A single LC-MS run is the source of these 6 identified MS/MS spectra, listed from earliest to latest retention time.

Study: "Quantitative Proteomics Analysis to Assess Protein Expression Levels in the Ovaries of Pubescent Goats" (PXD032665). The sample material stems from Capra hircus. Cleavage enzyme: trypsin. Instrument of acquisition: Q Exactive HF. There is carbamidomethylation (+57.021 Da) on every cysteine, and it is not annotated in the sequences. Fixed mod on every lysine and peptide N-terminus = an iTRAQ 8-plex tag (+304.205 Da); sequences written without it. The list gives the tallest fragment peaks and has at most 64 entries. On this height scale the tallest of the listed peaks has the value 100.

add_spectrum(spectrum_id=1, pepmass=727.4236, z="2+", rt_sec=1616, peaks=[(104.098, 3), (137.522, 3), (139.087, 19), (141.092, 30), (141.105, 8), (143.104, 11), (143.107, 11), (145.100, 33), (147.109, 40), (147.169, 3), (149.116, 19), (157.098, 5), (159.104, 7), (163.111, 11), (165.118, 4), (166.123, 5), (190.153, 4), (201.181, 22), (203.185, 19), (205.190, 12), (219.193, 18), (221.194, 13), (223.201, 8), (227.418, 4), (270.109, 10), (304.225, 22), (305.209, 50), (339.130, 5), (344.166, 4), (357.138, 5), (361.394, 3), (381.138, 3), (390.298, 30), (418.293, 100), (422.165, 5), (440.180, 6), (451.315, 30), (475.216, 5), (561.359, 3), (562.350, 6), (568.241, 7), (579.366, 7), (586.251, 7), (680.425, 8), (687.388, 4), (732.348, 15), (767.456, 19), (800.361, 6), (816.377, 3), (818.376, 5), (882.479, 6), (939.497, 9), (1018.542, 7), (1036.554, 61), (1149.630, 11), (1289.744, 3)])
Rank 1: IPGDSTQK
Confidence: confident
Modified residues: only the fixed ones; Formula: C49[13C]14H108N16[15N]2O20; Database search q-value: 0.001; Precursor neutral mass: 1452.833 Da; Order taken from the database: none
What each peak is:
305.209	whole tag
357.138	internal PGDS
390.298	a(1)
418.293	b(1)
451.315	y(1)
561.359	y(2)-H2O
562.350	y(2)-NH3
579.366	y(2)
680.425	y(3)
687.388	b(4)
767.456	y(4)
882.479	y(5)
939.497	y(6)
1018.542	y(7)-H2O
1036.554	y(7)

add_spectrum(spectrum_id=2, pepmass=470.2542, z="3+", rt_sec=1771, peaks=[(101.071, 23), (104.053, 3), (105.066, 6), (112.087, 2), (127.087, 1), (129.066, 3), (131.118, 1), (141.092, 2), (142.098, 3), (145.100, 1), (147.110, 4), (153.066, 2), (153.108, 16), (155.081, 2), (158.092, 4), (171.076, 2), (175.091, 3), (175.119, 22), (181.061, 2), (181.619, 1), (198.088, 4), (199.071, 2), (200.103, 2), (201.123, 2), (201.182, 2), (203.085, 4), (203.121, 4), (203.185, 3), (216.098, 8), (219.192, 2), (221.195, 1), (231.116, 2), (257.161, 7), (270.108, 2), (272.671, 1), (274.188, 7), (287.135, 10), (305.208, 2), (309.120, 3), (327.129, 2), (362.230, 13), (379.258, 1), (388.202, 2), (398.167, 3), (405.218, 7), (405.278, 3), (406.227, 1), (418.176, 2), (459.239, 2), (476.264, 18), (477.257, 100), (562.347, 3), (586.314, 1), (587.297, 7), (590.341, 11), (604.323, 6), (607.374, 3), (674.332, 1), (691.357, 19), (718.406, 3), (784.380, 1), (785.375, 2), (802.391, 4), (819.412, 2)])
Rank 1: GDLQSQAMVR
Confidence: confident
Modified residues: only the fixed ones; Formula: C51[13C]7H101N18[15N]O19S; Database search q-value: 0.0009; Precursor neutral mass: 1407.741 Da; Order taken from the database: none
What each peak is:
101.071	immonium Q
104.053	immonium M
112.087	immonium R-NH3
158.092	y(1)-NH3
175.091	internal AM-CO
175.119	y(1)
198.088	internal QS-H2O
200.103	internal QA
203.085	internal AM
203.121	y(3)++
216.098	internal QS
231.116	internal MV
257.161	y(2)-NH3
274.188	y(2)
287.135	internal SQA
362.230	b(1)
388.202	y(3)-NH3
418.176	internal SQAM
459.239	y(4)-NH3
476.264	y(4)
477.257	b(2)
562.347	a(3)
587.297	y(5)-NH3
590.341	b(3)
604.323	y(5)
674.332	y(6)-NH3
691.357	y(6)
718.406	b(4)
802.391	y(7)-NH3
819.412	y(7)

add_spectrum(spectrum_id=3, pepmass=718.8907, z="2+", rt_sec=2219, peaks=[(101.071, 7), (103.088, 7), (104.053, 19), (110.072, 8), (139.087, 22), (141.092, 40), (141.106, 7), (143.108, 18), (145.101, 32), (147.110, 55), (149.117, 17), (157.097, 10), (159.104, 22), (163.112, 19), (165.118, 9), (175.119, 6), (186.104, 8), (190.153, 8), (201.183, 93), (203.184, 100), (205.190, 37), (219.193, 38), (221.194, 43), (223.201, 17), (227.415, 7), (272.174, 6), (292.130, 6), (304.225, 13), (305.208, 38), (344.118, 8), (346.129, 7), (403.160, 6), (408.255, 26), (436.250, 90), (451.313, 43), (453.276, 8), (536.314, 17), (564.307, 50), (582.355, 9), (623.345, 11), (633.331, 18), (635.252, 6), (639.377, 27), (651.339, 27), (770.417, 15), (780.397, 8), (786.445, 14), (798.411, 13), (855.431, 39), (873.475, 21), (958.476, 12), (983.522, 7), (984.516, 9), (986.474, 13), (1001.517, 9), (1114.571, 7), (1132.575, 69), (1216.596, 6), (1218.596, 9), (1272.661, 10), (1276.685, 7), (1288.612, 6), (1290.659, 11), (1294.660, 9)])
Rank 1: MQSFGMK
Confidence: confident
Modified residues: only the fixed ones; Formula: C49[13C]14H105N15[15N]2O16S2; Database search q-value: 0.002; Precursor neutral mass: 1435.767 Da; Order taken from the database: none
What each peak is:
101.071	immonium Q
104.053	immonium M
292.130	internal SFG
305.208	whole tag
408.255	a(1)
436.250	b(1)
451.313	y(1)
536.314	a(2)
564.307	b(2)
582.355	y(2)
623.345	a(3)
633.331	b(3)-H2O
639.377	y(3)
651.339	b(3)
770.417	a(4)
780.397	b(4)-H2O
786.445	y(4)
798.411	b(4)
855.431	b(5)
873.475	y(5)
958.476	a(6)
983.522	y(6)-H2O
984.516	y(6)-NH3
986.474	b(6)

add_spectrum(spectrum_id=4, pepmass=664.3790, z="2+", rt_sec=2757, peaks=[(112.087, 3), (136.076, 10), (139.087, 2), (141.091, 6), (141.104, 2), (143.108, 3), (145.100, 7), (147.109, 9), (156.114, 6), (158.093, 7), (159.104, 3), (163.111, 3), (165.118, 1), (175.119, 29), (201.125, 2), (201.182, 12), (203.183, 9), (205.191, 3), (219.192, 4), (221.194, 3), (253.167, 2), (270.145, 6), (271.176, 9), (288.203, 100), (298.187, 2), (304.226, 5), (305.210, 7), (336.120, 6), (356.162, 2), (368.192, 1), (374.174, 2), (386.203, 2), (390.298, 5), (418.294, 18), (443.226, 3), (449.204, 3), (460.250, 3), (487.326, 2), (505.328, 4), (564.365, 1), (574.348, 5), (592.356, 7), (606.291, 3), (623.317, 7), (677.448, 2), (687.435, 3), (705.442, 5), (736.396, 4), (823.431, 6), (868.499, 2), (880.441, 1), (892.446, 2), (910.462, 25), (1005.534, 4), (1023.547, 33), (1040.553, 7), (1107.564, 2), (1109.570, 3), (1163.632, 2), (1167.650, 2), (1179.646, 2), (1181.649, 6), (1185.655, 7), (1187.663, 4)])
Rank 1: ISSLYGDLR
Confidence: confident
Modified residues: only the fixed ones; Formula: C52[13C]7H98N15[15N]O18; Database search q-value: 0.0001; Precursor neutral mass: 1326.743 Da; Order taken from the database: G6-D7
What each peak is:
112.087	immonium R-NH3
136.076	immonium Y
158.093	y(1)-NH3
175.119	y(1)
201.125	internal SL
271.176	y(2)-NH3
288.203	y(2)
305.210	whole tag
336.120	internal YGD
386.203	y(3)-NH3
390.298	a(1)
418.294	b(1)
443.226	y(4)-NH3
449.204	internal LYGD
460.250	y(4)
505.328	b(2)
564.365	a(3)
574.348	b(3)-H2O
592.356	b(3)
606.291	y(5)-NH3
623.317	y(5)
677.448	a(4)
687.435	b(4)-H2O
705.442	b(4)
736.396	y(6)
823.431	y(7)
868.499	b(5)
892.446	y(8)-H2O
910.462	y(8)
1040.553	b(7)

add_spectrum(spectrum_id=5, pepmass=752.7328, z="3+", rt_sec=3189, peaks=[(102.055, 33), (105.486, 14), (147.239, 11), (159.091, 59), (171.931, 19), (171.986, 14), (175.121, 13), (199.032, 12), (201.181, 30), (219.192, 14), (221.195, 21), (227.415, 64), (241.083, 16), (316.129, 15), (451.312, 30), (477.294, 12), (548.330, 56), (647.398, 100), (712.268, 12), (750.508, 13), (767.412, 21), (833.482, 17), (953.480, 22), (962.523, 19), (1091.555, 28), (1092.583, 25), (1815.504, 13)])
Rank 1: TAAVWEEIVGESNDK
Confidence: confident
Modified residues: only the fixed ones; Formula: C85[13C]14H158N24[15N]2O33; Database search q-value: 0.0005; Precursor neutral mass: 2255.177 Da; Order taken from the database: T1-A2, I8-V9, G10-E11, S12-D14
What each peak is:
102.055	immonium E
159.091	immonium W
316.129	internal WE
451.312	y(1)
477.294	b(2)
548.330	b(3)
647.398	b(4)
767.412	y(4)
833.482	b(5)
953.480	y(6)
962.523	b(6)
1091.555	b(7)

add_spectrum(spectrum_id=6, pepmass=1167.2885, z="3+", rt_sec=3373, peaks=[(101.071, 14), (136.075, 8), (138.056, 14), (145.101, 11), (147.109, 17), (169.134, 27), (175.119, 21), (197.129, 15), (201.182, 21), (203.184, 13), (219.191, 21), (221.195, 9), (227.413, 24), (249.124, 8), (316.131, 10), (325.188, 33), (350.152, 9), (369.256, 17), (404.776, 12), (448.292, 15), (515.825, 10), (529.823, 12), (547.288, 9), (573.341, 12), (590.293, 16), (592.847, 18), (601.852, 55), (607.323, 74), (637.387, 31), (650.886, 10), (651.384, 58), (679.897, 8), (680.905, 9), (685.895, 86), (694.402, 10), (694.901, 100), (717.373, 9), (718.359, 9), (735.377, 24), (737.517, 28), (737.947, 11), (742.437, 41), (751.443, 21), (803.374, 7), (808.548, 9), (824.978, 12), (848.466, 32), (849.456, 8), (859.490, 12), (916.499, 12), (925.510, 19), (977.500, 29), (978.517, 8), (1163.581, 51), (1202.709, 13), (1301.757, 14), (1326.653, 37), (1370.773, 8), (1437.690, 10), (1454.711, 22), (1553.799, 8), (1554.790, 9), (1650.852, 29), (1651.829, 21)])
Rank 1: KASYSGVSLFSNPVQYWEIQPSTFR
Confidence: confident
Modified residues: only the fixed ones; Formula: C148[13C]14H243N39[15N]2O45; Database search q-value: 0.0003; Precursor neutral mass: 3498.844 Da; Order taken from the database: S11-N12, P21-F24
What each peak is:
101.071	immonium Q
136.075	immonium Y
169.134	internal PV-CO
175.119	y(1)
197.129	internal PV
249.124	internal TF
316.131	internal WE
325.188	internal PVQ
369.256	b(1)++
404.776	b(2)++
448.292	b(3)++
529.823	b(4)++
573.341	b(5)++
590.293	y(5)-NH3
592.847	b(6)-H2O++
601.852	b(6)++
607.323	y(5)
651.384	b(7)++
685.895	b(8)-H2O++
694.901	b(8)++
717.373	y(6)-H2O
718.359	y(6)-NH3
735.377	y(6)
737.517	b(1)
742.437	b(9)-H2O++
751.443	b(9)++
803.374	internal PVQYWE
808.548	b(2)
824.978	b(10)++
848.466	y(7)
859.490	b(11)-H2O++
916.499	b(12)-H2O++
925.510	b(12)++
977.500	y(8)
1163.581	y(9)
1202.709	b(6)
1301.757	b(7)
1326.653	y(10)
1370.773	b(8)-H2O
1437.690	y(11)-NH3
1454.711	y(11)
1553.799	y(12)
1554.790	y(12) isotope
1650.852	y(13)